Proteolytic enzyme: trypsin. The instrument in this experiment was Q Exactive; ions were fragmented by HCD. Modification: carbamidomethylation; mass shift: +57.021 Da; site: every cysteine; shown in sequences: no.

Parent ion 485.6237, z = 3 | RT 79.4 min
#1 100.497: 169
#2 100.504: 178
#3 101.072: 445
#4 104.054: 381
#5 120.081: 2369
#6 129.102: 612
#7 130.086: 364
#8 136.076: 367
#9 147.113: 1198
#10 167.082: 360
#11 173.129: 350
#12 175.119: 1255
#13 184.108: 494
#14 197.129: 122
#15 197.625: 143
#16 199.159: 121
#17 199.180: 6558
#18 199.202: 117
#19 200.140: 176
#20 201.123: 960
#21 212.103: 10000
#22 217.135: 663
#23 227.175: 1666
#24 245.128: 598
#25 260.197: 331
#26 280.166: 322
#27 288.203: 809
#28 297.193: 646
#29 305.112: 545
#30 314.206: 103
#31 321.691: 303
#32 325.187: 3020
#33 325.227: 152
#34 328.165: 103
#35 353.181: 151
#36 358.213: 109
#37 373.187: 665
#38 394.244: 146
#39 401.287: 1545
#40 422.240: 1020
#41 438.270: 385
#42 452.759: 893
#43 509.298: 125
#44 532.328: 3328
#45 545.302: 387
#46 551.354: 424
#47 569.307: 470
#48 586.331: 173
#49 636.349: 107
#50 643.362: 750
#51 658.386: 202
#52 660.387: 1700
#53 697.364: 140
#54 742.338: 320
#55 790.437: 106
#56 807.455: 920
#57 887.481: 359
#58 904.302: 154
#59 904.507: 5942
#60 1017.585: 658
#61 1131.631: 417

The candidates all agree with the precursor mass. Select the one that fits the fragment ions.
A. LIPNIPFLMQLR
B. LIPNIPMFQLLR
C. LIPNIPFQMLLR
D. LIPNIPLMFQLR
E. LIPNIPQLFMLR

Option: C; peptide: LIPNIPFQMLLR.

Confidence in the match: very strong, 99%
Matched peaks:
- y1, 175.119
- y2, 288.203
- y3, 401.287
- y4, 532.328
- y5, 660.387
- y6, 807.455
- y7, 904.507
- y7^2, 452.759
- y8, 1017.585
- y8^2, 509.298
- y9, 1131.631
- b2, 227.175
- b4, 438.270
- b5, 551.354
- y5-NH3, 643.362
- y7-NH3, 887.481
- a2, 199.180
- internal-PN-CO, 184.108
- internal-PN, 212.103
- internal-PF-CO, 217.135
- internal-PF, 245.128
- internal-IPN, 325.187
- internal-IPF, 358.213
- internal-PFQ, 373.187
- internal-PNIP, 422.240
- internal-PNIPF, 569.307
- internal-PNIPFQ, 697.364
- immonium Q, 101.072
- immonium M, 104.054
- immonium F, 120.081